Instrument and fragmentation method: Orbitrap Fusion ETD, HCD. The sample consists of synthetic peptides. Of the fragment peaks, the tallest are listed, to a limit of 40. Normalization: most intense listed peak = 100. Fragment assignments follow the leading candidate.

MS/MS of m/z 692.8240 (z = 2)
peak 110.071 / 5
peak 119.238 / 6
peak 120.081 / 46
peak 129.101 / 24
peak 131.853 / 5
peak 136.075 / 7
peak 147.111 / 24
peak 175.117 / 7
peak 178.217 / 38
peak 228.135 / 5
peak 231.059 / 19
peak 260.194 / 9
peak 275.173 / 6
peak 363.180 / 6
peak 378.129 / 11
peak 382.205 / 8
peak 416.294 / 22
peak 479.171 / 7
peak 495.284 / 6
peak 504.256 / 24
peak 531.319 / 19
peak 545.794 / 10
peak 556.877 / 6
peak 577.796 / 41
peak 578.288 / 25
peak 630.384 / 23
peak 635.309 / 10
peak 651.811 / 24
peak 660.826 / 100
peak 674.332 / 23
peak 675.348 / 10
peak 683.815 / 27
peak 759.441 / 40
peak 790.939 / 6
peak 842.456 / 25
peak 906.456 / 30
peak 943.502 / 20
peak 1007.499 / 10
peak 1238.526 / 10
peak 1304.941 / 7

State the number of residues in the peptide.
The peptide has 11 residues.

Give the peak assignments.
immonium F = 120.081; y9++ = 577.796; y6+ = 759.441; y7+ = 906.456; prec-H2O++ = 683.815; y1+ = 147.111; y8++ = 504.256; y1-H2O+ = 129.101; y5+ = 630.384; y3+ = 416.294; b2+ = 231.059; y4+ = 531.319; b3+ = 378.129; b10+ = 1238.526; y10++ = 635.309; y9-CH4SO++ = 545.794; y8+ = 1007.499; y2+ = 260.194; b4+ = 479.171

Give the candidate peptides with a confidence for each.
DDFTM(+15.99)EVDRLK
Est. probability: 99%

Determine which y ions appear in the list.
y1, y2, y3, y4, y5, y6, y7, y8, y9 and y10.

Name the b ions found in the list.
b2, b3, b4 and b10.

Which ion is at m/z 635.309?
m/z 635.309 is identified as y10++, representing the last 10 residues (DFTMEVDRLK), charge 2+.

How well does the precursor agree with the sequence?
The computed m/z is 692.8243; the error is therefore -0.4 ppm.